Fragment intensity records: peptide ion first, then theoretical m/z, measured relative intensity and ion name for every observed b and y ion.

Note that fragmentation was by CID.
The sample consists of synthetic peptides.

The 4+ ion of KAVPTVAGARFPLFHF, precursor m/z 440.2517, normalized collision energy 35
BEGIN PEAKS
#1 150.108	0.01 b3++
#2 152.076	0.01 y2++
#3 166.086	0.02 y1
#4 198.634	0.01 b4++
#5 200.139	0.01 b2
#6 225.610	0.01 y3++
#7 249.158	0.02 b5++
#8 282.152	0.01 y4++
#9 298.692	0.06 b6++
#10 299.208	0.04 b3
#11 303.145	0.01 y2
#12 317.863	0.01 b10+++
#13 321.845	0.01 y7+++
#14 330.679	0.01 y5++
#15 334.211	0.25 b7++
#16 345.524	0.01 y8+++
#17 362.721	0.04 b8++
#18 364.531	0.04 y9+++
#19 366.885	0.01 b11+++
#20 388.210	1.00 y10+++
#21 396.261	0.01 b4
#22 398.240	0.01 b9++
#23 399.236	0.01 b12+++
#24 404.213	0.01 y6++
#25 421.233	0.10 y11+++
#26 450.214	0.02 y3
#27 476.290	0.01 b10++
#28 482.264	0.01 y7++
#29 485.954	0.01 b14+++
#30 487.266	0.01 y13+++
#31 497.308	0.17 b5
#32 517.782	0.07 y8++
#33 520.289	0.01 y14+++
#34 531.640	0.02 b15+++
#35 546.293	0.99 y9++
#36 549.825	0.01 b11++
#37 563.298	0.01 y4
#38 581.811	0.74 y10++
#39 596.377	0.43 b6
#40 598.351	0.03 b12++
#41 631.346	0.10 y11++
#42 660.350	0.01 y5
#43 667.414	0.01 b7
#44 681.870	0.01 y12++
#45 724.435	0.01 b8
#46 728.427	0.01 b14++
#47 730.396	0.01 y13++
#48 795.472	0.01 b9
#49 807.419	0.01 y6
#50 815.449	0.01 y15++
#51 963.520	0.01 y7
#52 1091.578	0.01 y9
END PEAKS

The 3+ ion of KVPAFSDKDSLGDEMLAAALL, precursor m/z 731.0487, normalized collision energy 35
BEGIN PEAKS
#1 228.171	0.01 b2
#2 245.186	0.02 y2
#3 272.168	0.01 b5++
#4 316.223	0.01 y3
#5 325.223	0.01 b3
#6 373.198	0.01 b7++
#7 387.260	0.01 y4
#8 396.261	0.01 b4
#9 437.245	0.01 b8++
#10 458.297	0.01 y5
#11 538.275	0.01 b10++
#12 543.329	0.01 b5
#13 571.381	0.01 y6
#14 594.817	0.01 b11++
#15 623.327	0.01 b12++
#16 630.361	0.01 b6
#17 702.422	0.01 y7
#18 723.879	0.01 y14++
#19 745.362	0.01 b14++
#20 745.388	0.01 b7
#21 781.393	0.01 y15++
#22 810.882	0.01 b15++
#23 824.909	0.01 y16++
#24 831.464	0.01 y8
#25 867.424	0.04 b16++
#26 873.483	0.02 b8
#27 898.443	0.01 y17++
#28 902.943	0.09 b17++
#29 938.461	0.18 b18++
#30 946.491	0.01 y9
#31 973.980	1.00 b19++
#32 982.488	0.01 y19++
#33 988.510	0.01 b9
#34 1003.513	0.01 y10
#35 1030.522	0.31 b20++
#36 1075.542	0.01 b10
#37 1116.597	0.01 y11
#38 1188.626	0.01 b11
#39 1203.629	0.01 y12
#40 1245.647	0.01 b12
#41 1318.656	0.01 y13
#42 1648.810	0.01 y16
END PEAKS

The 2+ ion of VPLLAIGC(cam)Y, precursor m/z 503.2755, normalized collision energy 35
BEGIN PEAKS
#1 182.081	0.18 y1
#2 197.128	0.01 b2
#3 310.213	0.02 b3
#4 342.112	0.05 y2
#5 399.133	0.31 y3
#6 423.297	0.06 b4
#7 494.334	1.00 b5
#8 512.217	0.33 y4
#9 583.254	0.05 y5
#10 607.418	0.28 b6
#11 664.439	0.03 b7
#12 696.339	0.02 y6
#13 824.470	0.29 b8
END PEAKS

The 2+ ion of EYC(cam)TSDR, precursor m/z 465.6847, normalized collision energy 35
BEGIN PEAKS
#1 175.119	0.16 y1
#2 290.146	0.21 y2
#3 293.113	0.08 b2
#4 319.632	0.44 y5++
#5 377.178	0.74 y3
#6 401.163	0.06 y6++
#7 478.226	1.00 y4
#8 554.192	0.01 b4
#9 638.256	0.19 y5
#10 641.224	0.06 b5
#11 756.250	0.14 b6
#12 801.320	0.06 y6
END PEAKS